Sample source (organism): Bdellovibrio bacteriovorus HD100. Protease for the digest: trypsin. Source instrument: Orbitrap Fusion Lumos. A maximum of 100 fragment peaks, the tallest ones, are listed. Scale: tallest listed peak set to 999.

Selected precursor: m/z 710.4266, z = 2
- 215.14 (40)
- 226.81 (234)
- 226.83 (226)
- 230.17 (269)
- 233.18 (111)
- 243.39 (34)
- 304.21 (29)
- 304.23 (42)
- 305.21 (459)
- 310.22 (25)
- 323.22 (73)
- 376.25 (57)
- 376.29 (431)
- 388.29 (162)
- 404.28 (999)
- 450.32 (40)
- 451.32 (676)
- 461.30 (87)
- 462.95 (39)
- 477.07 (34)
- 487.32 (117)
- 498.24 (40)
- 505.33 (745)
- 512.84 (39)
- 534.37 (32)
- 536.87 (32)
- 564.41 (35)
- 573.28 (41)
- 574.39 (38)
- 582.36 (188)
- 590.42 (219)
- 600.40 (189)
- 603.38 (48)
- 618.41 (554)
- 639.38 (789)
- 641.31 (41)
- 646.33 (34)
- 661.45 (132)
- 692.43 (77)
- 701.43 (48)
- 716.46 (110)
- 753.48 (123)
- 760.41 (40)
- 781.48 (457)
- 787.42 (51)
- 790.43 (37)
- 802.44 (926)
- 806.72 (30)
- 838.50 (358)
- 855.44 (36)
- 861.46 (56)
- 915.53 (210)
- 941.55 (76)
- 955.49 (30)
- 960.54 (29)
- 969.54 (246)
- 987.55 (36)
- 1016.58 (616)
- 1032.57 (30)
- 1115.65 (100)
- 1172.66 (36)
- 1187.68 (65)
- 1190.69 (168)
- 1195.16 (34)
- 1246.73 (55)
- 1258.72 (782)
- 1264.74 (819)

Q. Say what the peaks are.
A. 451.32 is y1 | 582.36 is y2 | 639.38 is y3 | 802.44 is y4 | 915.53 is y5 | 1016.58 is y6 | 404.28 is b1 | 505.33 is b2 | 618.41 is b3 | 781.48 is b4 | 838.50 is b5 | 969.54 is b6 | 487.32 is b2-H2O | 600.40 is b3-H2O | 376.29 is a1 | 590.42 is a3 | 753.48 is a4 | 941.55 is a6 | 701.43 is prec-H2O 2+ | 215.14 is int. TI | 305.21 is cleaved tag

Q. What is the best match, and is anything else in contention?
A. (+304.21)-VTIYGMK(+304.21) (confident, 99%)

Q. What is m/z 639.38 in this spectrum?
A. Identity of m/z 639.38: y3 - the last 3 residues (GMK), charge 1+.

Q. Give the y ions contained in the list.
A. y1, y2, y3, y4, y5 and y6.

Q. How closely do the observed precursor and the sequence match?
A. The m/z calculates to 710.4299, so the error is -4.6 ppm.

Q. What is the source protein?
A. General secretory pathway protein K (Bd1587, Q6MMN9), residues 234 to 240.